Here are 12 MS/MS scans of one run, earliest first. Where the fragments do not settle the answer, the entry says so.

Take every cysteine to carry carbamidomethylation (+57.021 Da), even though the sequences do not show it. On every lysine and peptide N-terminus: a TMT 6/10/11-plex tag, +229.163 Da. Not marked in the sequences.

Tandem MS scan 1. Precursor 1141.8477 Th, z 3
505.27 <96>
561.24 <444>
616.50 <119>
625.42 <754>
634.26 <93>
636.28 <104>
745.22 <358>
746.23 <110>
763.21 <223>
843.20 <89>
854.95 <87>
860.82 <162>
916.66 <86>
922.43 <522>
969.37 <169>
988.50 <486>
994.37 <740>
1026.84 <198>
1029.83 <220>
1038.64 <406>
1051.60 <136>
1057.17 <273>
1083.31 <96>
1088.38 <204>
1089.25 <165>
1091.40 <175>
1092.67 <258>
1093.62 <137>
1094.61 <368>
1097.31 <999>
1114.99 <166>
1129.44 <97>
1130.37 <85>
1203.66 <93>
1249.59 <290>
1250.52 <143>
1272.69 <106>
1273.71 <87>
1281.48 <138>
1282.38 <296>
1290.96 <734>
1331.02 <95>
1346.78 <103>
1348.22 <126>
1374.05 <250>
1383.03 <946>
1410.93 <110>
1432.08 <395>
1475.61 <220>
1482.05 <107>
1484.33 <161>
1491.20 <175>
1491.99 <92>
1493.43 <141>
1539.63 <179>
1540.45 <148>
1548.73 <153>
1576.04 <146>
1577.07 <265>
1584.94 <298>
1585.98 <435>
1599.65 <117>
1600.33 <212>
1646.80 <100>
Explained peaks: y(2) +EK 505.27; y(3) +E 634.26; y(4) +E 763.21; y(6) +KE 1249.59; y(6)++ 625.42; y(13)++ 969.37; y(19)++ 1290.96; y(19)+++ 860.82; y(20)++ +D 1348.22; y(21)++ +S[Phospho] 1432.08; y(23)++ +TD 1539.63; y(23)+++ 1026.84; b(3) +DTD 561.24; b(5) +S[Phospho]D 843.20; b(17)++ 1029.83; b(20)++ +DKE 1331.02; y(18)-H2O++ 1203.66; y(23)-H3PO4+++ 994.37; b(18)-H3PO4++ 1038.64; b(5)-H3PO4 or b(12)-H3PO4++ 745.22; b(20)-H3PO4++ or y(19)-H2O++ 1281.48; y(6) 13C 1250.52
Sequences that fit: {"DTDS[Phospho]DREAGTETGGENNDKEEEEK selected as M+1": "possible", "DTDSDREAGTET[Phospho]GGENNDKEEEEK selected as M+1": "unlikely", "DTDSDREAGT[Phospho]ETGGENNDKEEEEK selected as M+1": "unlikely", "DT[Phospho]DSDREAGTETGGENNDKEEEEK selected as M+1": "unlikely"}
The site of the modification is ambiguous.
Organism: Homo sapiens

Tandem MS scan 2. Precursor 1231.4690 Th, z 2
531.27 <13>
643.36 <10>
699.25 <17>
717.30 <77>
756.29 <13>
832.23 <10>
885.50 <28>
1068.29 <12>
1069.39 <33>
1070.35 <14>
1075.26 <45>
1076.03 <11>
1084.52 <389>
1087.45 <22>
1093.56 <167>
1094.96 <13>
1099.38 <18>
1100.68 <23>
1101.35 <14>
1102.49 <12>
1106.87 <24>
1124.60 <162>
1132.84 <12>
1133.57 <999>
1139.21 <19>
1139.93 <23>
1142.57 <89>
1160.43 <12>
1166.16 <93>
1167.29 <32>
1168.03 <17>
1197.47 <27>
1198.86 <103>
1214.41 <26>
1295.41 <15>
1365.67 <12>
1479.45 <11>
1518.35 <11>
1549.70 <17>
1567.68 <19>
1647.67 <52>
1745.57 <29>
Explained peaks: y(4) 531.27; y(6) +GE 717.30; b(5) 885.50; b(11) 1745.57; y(10)-H3PO4 1197.47; y(12)-H3PO4 1479.45; b(7)-H3PO4 1069.39; b(9)-H3PO4 1365.67; b(11)-H3PO4 1647.67; b(7)-H3PO4 13C 1070.35
Sequences that fit: {"RQEIES[Phospho]DS[Phospho]ES[Phospho]DGELQDR": "probable"}
Mods: phosphorylation on S6, phosphorylation on S8 and phosphorylation on S10
Precursor mass error: -2.2 ppm
Explained intensity: 11%
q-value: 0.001
Organism: Homo sapiens

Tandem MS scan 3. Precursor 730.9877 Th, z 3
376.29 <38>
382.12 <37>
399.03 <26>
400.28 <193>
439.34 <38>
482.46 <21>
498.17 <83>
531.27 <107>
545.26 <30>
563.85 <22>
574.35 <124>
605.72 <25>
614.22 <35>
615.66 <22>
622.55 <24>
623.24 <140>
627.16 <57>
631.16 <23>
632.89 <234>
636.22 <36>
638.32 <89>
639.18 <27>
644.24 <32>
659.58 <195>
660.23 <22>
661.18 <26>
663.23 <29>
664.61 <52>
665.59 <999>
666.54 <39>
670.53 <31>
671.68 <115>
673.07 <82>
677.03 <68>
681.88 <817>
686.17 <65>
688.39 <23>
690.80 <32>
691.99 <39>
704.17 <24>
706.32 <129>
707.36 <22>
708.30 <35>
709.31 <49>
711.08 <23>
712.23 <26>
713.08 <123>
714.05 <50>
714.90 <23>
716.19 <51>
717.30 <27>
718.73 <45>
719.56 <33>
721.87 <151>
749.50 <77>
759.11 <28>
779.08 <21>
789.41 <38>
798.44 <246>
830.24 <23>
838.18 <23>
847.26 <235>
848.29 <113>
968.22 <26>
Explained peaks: y(3) +PQR 400.28; y(9)++ 531.27; y(11)++ +PS 623.24; b(2) +ST[Phospho] 498.17; b(4) +PL 708.30; y(11)-H3PO4++ 574.35; y(15)-H3PO4++ 798.44; b(11)++ or y(5)-NH3 706.32; y(15)++ or b(14)-H3PO4++ 847.26
Sequences that fit: {"ST[Phospho]PLAS[Phospho]PSPSPGRS[Phospho]PQR": "possible", "S[Phospho]TPLAS[Phospho]PSPSPGRS[Phospho]PQR": "unlikely", "ST[Phospho]PLAS[Phospho]PSPS[Phospho]PGRSPQR": "unlikely", "ST[Phospho]PLASPS[Phospho]PSPGRS[Phospho]PQR": "unlikely"}
The site of the modification is ambiguous.
Organism: Homo sapiens

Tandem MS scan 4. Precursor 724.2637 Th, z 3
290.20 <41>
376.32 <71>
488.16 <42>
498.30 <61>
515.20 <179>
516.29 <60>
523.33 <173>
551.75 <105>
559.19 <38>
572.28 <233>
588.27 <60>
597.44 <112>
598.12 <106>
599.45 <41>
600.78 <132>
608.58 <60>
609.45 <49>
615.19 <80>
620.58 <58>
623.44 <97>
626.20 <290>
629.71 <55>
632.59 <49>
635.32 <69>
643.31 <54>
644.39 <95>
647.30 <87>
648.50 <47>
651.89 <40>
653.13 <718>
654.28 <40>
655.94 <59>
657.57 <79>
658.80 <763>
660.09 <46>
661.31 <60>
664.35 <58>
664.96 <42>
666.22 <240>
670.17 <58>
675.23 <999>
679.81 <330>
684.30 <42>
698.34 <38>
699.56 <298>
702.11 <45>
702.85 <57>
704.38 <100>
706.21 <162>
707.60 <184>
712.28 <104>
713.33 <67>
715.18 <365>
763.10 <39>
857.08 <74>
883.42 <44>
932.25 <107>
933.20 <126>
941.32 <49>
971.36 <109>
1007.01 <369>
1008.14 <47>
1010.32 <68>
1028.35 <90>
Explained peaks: y(2) +DR 290.20; y(5) +PDL 615.19; y(9)++ 572.28; y(10)++ +G 600.78; b(6) 971.36; b(7) +G 1028.35; b(14)++ 941.32; y(5)-H2O 597.44; y(6)-H3PO4 684.30; y(9)-H3PO4++ 523.33; y(10)-H3PO4++ 551.75; b(7)-H2O 1010.32; y(7)-NH3 or b(14)-H2O++ 932.25
Sequences that fit: {"SS[Phospho]DEENGPPS[Phospho]S[Phospho]PDLDR": "likely", "S[Phospho]SDEENGPPS[Phospho]S[Phospho]PDLDR": "unlikely"}
The site of the modification is ambiguous.
Organism: Homo sapiens

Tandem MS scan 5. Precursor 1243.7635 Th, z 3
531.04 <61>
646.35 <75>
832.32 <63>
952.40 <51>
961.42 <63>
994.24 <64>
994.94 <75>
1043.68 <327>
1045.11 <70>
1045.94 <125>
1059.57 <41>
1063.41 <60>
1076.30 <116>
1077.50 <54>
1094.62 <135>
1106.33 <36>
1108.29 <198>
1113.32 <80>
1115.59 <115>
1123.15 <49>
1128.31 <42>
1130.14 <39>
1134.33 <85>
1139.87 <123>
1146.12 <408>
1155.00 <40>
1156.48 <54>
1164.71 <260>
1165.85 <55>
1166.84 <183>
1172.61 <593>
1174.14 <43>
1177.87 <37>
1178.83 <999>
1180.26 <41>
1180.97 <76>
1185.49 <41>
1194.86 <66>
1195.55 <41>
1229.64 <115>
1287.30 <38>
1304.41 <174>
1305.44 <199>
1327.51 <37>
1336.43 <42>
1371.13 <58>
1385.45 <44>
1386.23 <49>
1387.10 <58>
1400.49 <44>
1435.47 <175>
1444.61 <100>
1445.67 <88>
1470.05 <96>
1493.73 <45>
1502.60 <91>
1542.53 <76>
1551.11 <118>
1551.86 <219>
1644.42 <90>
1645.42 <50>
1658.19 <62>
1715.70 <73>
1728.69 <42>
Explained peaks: y(10) 1387.10; y(12) +EQ 1644.42; y(15)++ +GEK 1094.62; y(19)++ 1327.51; b(4) 646.35; b(6) +GE 832.32; b(7) +E 961.42; b(8) +D 1076.30; b(10) +EV 1304.41; b(14) 1728.69; b(15)++ +K 1043.68; b(16)++ +E 1108.29; b(18)++ +QD 1229.64; b(21)++ +S[Phospho]DE 1435.47; y(9)-H3PO4 1174.14; y(13)-H3PO4++ 952.40; y(17)-H3PO4++ 1164.71; y(21)-H3PO4++ 1400.49; y(23)-H3PO4++ 1493.73; b(12)-H3PO4 1444.61; b(15)-H3PO4++ 994.24; b(17)-H3PO4++ 1123.15; b(18)-H3PO4++ 1180.97; b(21)-H3PO4++ 1386.23; b(22)-H3PO4++ 1470.05; b(23)-H3PO4++ or y(24)-H3PO4++ 1551.11; b(8) 13C 1077.50; b(12)-H3PO4 13C 1445.67; y(12) 13C 1645.42
Sequences that fit: {"ATEDGEEDEVS[Phospho]AGEKEQDS[Phospho]DES[Phospho]YDDS[Phospho]D": "likely", "ATEDGEEDEVS[Phospho]AGEKEQDS[Phospho]DES[Phospho]Y[Phospho]DDSD": "unlikely", "ATEDGEEDEVS[Phospho]AGEKEQDS[Phospho]DESY[Phospho]DDS[Phospho]D": "unlikely", "ATEDGEEDEVS[Phospho]AGEKEQDSDES[Phospho]Y[Phospho]DDS[Phospho]D": "unlikely"}
The site of the modification is ambiguous.
Organism: Homo sapiens

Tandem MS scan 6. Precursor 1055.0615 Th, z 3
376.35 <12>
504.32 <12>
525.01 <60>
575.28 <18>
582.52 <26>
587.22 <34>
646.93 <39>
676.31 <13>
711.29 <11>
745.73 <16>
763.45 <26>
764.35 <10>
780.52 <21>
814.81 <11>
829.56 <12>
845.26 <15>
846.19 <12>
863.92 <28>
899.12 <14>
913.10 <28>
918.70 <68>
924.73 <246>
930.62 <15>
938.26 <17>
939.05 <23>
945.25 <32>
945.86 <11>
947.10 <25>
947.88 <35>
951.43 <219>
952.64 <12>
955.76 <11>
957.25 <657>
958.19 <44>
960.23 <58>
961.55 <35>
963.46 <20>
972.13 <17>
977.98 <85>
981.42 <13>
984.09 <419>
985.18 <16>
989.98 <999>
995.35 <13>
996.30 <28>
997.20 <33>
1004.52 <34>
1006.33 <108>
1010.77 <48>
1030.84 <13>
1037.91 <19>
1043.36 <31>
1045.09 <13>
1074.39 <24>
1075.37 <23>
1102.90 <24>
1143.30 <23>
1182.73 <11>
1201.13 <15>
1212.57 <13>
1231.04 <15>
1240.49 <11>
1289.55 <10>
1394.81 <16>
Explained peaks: y(5) 763.45; y(7)++ +RE 525.01; y(8)++ +D 582.52; y(9)++ +E 646.93; b(3) +ELD 587.22; b(6) +EED 960.23; b(7) +N 1074.39; y(13)-H3PO4++ 913.10; y(14)-H3PO4++ 996.30; b(8)-H3PO4 1143.30; b(13)-H3PO4++ 951.43; y(5) 13C 764.35
Sequences that fit: {"ELDEEDNS[Phospho]S[Phospho]S[Phospho]S[Phospho]EEDRESTAQK": "probable"}
Mods: phosphorylation on S8, phosphorylation on S9, phosphorylation on S10 and phosphorylation on S11
Precursor mass error: -0.6 ppm
Explained intensity: 14%
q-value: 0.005
Organism: Homo sapiens

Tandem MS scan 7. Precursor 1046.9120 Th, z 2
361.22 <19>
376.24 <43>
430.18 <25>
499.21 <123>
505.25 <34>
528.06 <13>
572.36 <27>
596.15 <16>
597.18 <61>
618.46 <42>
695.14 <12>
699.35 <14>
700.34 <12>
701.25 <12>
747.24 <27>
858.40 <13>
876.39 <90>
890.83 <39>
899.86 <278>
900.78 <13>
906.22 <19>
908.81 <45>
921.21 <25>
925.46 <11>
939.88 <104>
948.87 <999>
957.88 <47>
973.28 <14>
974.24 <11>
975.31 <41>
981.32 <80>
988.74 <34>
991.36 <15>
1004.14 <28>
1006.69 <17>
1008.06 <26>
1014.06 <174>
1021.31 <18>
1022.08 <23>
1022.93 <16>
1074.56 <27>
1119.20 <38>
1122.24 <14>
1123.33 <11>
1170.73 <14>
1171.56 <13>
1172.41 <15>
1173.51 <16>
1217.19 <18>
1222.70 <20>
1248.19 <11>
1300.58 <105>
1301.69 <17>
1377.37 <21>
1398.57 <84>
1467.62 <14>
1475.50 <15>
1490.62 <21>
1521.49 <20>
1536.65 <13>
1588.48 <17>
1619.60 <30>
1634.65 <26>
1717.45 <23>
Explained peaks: y(1) +K 376.24; y(2) +E 505.25; y(3) +I 618.46; y(5) +EE 876.39; y(9) 1398.57; b(5) 921.21; b(10) 1588.48; b(11) +E 1717.45; y(7)-H3PO4 1074.56; y(9)-H3PO4 1300.58; y(10)-H3PO4 1467.62; y(11)-H3PO4 1634.65; b(2)-H3PO4 430.18; b(3)-H3PO4 597.18; b(7)-H3PO4 1119.20; b(9)-H3PO4 1377.37; b(10)-H3PO4 1490.62; b(11)-H3PO4 1619.60; y(9)-H3PO4 13C 1301.69
Sequences that fit: {"MS[Phospho]S[Phospho]PET[Phospho]DEEIEK": "confident"}
Mods: phosphorylation on S2, phosphorylation on S3 and phosphorylation on T6
Precursor mass error: -3.5 ppm
Explained intensity: 23%
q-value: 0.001
Organism: Homo sapiens

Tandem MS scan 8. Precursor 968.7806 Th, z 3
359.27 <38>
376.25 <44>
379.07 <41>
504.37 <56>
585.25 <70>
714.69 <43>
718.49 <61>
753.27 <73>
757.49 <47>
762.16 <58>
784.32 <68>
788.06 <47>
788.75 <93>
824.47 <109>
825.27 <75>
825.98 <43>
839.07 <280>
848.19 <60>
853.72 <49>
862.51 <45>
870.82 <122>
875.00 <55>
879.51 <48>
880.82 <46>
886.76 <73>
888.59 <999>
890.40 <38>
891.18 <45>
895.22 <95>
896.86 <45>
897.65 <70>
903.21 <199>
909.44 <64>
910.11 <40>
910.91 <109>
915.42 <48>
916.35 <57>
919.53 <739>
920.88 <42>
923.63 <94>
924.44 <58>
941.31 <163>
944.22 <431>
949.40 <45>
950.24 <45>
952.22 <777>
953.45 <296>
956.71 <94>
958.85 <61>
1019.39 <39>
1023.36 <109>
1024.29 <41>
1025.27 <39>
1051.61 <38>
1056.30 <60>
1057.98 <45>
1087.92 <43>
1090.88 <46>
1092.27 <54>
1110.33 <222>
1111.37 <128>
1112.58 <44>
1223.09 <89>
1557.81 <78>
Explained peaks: y(6) 784.32; y(8) +PA 952.22; y(9) +A 1023.36; y(10) +S 1110.33; b(1) +E 359.27; b(3) +PE 585.25; b(5) +PA 753.27; b(6) +A 824.47; b(17)++ 941.31; y(7)-H3PO4++ 379.07; y(10)-H2O 1092.27; b(15)-H2O++ 839.07; b(16)-H2O++ 888.59; b(14)-H2O++ or b(14)-NH3++ 788.75; y(9) 13C 1024.29
Sequences that fit: {"EPEPAAGPQAEESATVSAPAPM[Oxidation]S[Phospho]PTR selected as M+1": "likely", "EPEPAAGPQAEESATVSAPAPM[Oxidation]SPT[Phospho]R selected as M+1": "unlikely"}
The site of the modification is ambiguous.
Organism: Homo sapiens

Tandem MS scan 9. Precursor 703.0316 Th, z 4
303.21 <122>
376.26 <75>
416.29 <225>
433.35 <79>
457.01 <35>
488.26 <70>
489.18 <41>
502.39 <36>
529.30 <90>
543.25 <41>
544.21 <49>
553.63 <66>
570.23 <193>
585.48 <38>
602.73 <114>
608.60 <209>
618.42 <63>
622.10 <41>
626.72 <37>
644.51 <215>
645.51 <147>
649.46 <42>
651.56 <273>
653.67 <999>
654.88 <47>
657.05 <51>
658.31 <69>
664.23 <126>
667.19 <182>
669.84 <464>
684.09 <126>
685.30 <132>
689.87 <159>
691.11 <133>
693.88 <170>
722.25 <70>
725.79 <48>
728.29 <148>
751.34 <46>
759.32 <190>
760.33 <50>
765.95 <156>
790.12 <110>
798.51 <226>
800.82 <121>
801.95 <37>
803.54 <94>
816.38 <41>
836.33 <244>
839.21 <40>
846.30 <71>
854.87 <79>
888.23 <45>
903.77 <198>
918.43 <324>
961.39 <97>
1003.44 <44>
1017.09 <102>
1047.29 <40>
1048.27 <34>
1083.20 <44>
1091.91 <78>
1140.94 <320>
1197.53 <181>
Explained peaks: y(2) +QR 303.21; y(3) +L 416.29; y(4) +L 529.30; y(5) +D 644.51; y(6) +D 759.32; y(8) +DE 1003.44; y(8)++ 502.39; b(10)++ 903.77; b(11)++ +D 961.39; b(14)++ +EDD 1140.94; b(15)++ +L 1197.53; b(8)-H3PO4++ 725.79; b(10)-H3PO4++ 854.87; b(12)-H2O++ 1017.09; b(14)-H3PO4++ 1091.91; y(6) 13C 760.33
Sequences that fit: {"KTS[Phospho]S[Phospho]DDES[Phospho]EEDEDDLLQR": "possible", "KT[Phospho]SS[Phospho]DDES[Phospho]EEDEDDLLQR": "unlikely", "KT[Phospho]S[Phospho]SDDES[Phospho]EEDEDDLLQR": "unlikely", "KT[Phospho]S[Phospho]S[Phospho]DDESEEDEDDLLQR": "unlikely"}
The site of the modification is ambiguous.
Organism: Homo sapiens

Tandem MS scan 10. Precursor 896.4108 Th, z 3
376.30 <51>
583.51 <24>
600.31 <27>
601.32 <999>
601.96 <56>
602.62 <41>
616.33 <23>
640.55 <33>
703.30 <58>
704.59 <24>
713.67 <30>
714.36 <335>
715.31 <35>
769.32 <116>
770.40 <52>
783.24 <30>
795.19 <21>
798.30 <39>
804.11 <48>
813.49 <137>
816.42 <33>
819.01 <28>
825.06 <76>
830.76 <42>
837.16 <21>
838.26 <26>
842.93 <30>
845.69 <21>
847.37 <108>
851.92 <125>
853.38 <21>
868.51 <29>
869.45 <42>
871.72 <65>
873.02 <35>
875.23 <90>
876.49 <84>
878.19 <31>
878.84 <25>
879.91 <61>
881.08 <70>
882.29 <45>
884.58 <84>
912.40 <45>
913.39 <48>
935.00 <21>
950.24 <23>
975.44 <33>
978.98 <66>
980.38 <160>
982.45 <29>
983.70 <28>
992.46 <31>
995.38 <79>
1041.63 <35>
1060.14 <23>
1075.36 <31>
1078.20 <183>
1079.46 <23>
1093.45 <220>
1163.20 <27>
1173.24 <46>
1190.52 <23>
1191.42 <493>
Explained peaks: y(7) 769.32; y(17)++ 992.46; b(4) 616.33; b(5) +S 703.30; b(7) +PI 913.39; y(19)-NH3++ 1078.20; b(8)-H3PO4 982.45; b(9)-H3PO4 1079.46; y(7) 13C 770.40
Sequences that fit: {"DVATSPIS[Phospho]PTENNTT[Phospho]PPDALTR selected as M+1": "possible", "DVATS[Phospho]PISPTENNTT[Phospho]PPDALTR selected as M+1": "unlikely", "DVATSPIS[Phospho]PTENNTTPPDALT[Phospho]R selected as M+1": "unlikely"}
The site of the modification is ambiguous.

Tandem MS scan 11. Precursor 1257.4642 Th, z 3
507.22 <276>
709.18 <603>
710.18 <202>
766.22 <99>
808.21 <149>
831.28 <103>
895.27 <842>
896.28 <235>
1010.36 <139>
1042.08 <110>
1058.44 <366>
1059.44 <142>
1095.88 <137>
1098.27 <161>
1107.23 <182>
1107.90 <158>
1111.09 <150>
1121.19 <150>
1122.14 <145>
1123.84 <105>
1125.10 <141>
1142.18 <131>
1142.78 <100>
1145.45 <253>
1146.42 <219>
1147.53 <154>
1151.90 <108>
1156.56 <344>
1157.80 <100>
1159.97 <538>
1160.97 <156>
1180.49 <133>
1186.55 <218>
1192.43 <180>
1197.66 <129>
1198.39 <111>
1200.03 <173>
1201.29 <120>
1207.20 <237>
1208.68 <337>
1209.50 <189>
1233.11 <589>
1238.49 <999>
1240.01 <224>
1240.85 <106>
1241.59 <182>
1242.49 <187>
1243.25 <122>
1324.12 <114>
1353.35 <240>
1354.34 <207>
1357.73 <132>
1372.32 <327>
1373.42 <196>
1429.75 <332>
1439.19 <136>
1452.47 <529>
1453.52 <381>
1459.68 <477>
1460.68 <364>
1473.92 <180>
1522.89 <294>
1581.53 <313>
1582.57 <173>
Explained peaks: y(5) 507.22; y(7) +SD 709.18; y(8) +V 808.21; y(10) +YS 1058.44; y(11) +S 1145.45; y(14) +SIN 1459.68; y(20)++ 1095.88; y(21)++ +E 1159.97; b(5) 895.27; b(6) +D 1010.36; b(8) +DL 1238.49; b(9) +D 1353.35; b(10) +V 1452.47; b(11) +E 1581.53; b(17)++ 1156.56; b(18)++ +S 1200.03; y(12)-NH3 1242.49; y(21)-H3PO4++ 1111.09; b(7)-H2O or b(17)-H3PO4++ 1107.23; b(22)-H2O++ or y(26)-H2O++ 1429.75; y(7) 13C 710.18; b(5) 13C 896.28; y(10) 13C 1059.44; y(11) 13C 1146.42; b(9) 13C 1354.34; b(10) 13C 1453.52; y(14) 13C 1460.68; b(11) 13C 1582.57
Sequences that fit: {"S[Phospho]S[Phospho]SEDDDLDVES[Phospho]DFDDASINSYSVSDGSTSR": "unlikely", "S[Phospho]SS[Phospho]EDDDLDVES[Phospho]DFDDASINSYSVSDGSTSR": "unlikely", "SS[Phospho]S[Phospho]EDDDLDVES[Phospho]DFDDASINSYSVSDGSTSR": "unlikely"}
The site of the modification is ambiguous.
Organism: Homo sapiens

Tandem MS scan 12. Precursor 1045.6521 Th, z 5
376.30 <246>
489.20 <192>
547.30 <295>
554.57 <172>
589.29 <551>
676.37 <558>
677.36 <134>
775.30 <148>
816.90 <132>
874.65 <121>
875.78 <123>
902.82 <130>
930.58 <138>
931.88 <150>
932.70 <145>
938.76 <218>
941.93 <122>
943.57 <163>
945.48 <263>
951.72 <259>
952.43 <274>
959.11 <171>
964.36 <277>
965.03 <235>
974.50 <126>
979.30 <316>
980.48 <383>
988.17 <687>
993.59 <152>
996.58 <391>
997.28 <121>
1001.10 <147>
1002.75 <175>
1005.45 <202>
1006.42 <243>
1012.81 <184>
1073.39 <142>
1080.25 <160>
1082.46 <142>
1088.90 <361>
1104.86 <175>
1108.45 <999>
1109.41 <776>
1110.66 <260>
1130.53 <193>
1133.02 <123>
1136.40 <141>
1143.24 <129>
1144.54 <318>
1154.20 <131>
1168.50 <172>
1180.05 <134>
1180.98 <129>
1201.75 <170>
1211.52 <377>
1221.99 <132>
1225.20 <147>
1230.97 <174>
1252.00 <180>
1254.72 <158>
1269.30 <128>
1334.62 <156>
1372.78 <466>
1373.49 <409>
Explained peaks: y(1) +K 376.30; y(3) +GN 547.30; y(4) +E 676.37; y(5) +V 775.30; y(22)+++ 988.17; y(27)+++ 1211.52; y(31)+++ 1372.78; b(3) +EET 589.29; b(8) 1108.45; b(10) +PE 1334.62; b(20)++ 1252.00; y(4) 13C 677.36; b(8) 13C 1109.41
Sequences that fit: {"EETPPPVEPEEEEDT[Phospho]EDAGLDDWEAMAS[Phospho]DEETEKVEGNK selected as M+1": "possible", "EETPPPVEPEEEEDT[Phospho]EDAGLDDWEAMASDEET[Phospho]EKVEGNK selected as M+1": "unlikely", "EETPPPVEPEEEEDTEDAGLDDWEAMAS[Phospho]DEET[Phospho]EKVEGNK selected as M+1": "unlikely"}
The site of the modification is ambiguous.
Organism: Homo sapiens

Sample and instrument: The sample is from Homo sapiens. Experimental condition: strain: HEK293T; material: cells; extract: phosphopeptide enrichment (Fe-NTA); fraction: 2. Protein cleavage by trypsin. Instrument: Orbitrap Fusion Lumos (fragmentation by CID). MS2 resolution: low (0.5 m/z tolerance).